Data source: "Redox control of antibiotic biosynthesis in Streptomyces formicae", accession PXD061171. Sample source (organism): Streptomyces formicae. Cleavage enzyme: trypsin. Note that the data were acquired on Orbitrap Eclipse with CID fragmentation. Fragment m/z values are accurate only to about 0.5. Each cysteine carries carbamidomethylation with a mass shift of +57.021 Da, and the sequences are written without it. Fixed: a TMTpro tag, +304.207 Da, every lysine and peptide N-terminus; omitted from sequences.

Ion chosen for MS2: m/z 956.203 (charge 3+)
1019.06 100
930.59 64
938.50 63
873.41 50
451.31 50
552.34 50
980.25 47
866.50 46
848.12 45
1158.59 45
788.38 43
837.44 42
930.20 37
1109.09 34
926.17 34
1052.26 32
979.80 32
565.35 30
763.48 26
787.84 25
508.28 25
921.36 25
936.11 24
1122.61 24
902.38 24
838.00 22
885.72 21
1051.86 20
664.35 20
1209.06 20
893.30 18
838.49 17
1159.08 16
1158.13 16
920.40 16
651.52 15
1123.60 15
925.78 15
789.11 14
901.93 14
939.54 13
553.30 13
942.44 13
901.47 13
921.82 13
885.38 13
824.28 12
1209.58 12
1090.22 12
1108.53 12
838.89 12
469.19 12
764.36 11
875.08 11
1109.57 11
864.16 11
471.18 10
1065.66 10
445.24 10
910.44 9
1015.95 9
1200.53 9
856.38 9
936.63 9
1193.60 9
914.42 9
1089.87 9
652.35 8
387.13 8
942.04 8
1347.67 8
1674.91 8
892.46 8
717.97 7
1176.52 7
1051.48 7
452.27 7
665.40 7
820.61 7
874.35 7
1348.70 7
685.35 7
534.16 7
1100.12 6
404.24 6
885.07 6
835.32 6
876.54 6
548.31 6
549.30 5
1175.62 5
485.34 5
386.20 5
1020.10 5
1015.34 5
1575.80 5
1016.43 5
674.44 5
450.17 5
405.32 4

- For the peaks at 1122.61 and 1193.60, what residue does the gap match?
  Between the peaks lies a gap of 70.99, matching alanine (A), for which the residue mass is 71.04.

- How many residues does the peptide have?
  It has 22 residues.

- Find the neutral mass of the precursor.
  Evaluating 3 × (m/z − 1.00728) gives 2865.587 Da.

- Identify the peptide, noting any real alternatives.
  {"VLNNQGSGTTAQVVAGIDWVTK": "99%"}

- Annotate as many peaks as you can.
  y1 at 451.31 | y2 at 552.34 | y3 at 651.52 | y4 at 837.44 | y6 at 1065.66 | y7 at 1122.61 | y8 at 1193.60 | y15^2 at 925.78 | b1 at 404.24 | b6 at 930.59 | b11 at 1347.67 | b11^2 at 674.44 | b13^2 at 788.38 | b16^2 at 901.93 | b19^2 at 1108.53 | b20^2 at 1158.13 | y13-NH3 at 1674.91 | b5-NH3 at 856.38 | b15-H2O^2 at 864.16 | b16-H2O^2 at 892.46 | b5 or b15^2 at 873.41 | y1+i at 452.27 | y2+i at 553.30 | y3+i at 652.35 | y7+i at 1123.60 | b11+i at 1348.70

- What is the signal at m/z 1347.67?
  m/z 1347.67 = b11; the first 11 residues (VLNNQGSGTTA), charge 1+.

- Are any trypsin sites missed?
  None present.

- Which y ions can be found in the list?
  y1, y2, y3, y4, y6, y7, y8 and y15.

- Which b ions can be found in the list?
  b1, b6, b11, b13, b16, b19 and b20.